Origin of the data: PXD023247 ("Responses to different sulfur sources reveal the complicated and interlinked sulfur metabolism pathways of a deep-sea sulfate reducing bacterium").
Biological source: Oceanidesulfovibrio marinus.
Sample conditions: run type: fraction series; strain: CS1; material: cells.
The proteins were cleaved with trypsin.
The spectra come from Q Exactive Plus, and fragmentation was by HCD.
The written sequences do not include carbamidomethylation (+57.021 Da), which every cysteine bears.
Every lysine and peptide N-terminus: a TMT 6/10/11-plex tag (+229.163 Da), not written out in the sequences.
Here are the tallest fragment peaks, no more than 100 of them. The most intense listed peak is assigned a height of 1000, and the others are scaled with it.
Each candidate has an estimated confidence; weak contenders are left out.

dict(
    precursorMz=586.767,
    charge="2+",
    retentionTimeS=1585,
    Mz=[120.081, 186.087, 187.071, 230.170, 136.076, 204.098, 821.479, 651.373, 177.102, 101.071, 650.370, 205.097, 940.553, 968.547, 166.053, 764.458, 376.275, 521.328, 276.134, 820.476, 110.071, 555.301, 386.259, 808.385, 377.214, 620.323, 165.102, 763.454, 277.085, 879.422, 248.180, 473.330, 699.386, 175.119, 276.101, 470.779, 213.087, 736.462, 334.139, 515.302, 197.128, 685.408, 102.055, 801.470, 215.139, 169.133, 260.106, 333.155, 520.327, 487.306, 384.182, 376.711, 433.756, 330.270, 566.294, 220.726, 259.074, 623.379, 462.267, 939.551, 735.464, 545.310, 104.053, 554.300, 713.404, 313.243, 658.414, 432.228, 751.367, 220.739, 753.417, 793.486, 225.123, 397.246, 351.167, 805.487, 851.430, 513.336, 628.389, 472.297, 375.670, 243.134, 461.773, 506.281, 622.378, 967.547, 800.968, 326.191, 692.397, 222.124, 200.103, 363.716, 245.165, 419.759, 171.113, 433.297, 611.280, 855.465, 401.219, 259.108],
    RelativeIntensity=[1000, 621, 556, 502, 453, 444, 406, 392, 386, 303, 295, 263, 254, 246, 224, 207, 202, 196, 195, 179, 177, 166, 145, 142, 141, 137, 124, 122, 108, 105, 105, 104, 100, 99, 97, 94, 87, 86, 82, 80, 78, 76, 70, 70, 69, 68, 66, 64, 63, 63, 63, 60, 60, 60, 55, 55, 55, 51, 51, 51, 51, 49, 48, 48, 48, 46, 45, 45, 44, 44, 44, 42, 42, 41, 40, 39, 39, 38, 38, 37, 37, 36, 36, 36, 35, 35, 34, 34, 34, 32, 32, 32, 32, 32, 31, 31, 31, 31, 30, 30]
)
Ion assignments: 166.053 is y1 +M[+15.9949] | 506.281 is b2 +FE | 620.323 is b3 +N | 751.367 is b4 +M | 808.385 is b5 +G | 879.422 is b6 +A | 276.101 is y2-H2O | 277.085 is y2-NH3 | 851.430 is a6 | 101.071 is imm(Q) | 102.055 is imm(E) | 104.053 is imm(M) | 120.081 is imm(F) | 230.170 is whole tag
Top hit: FENMGAQM[+15.9949]
Posterior probability: 0.70
Neutral mass: 1171.519 Da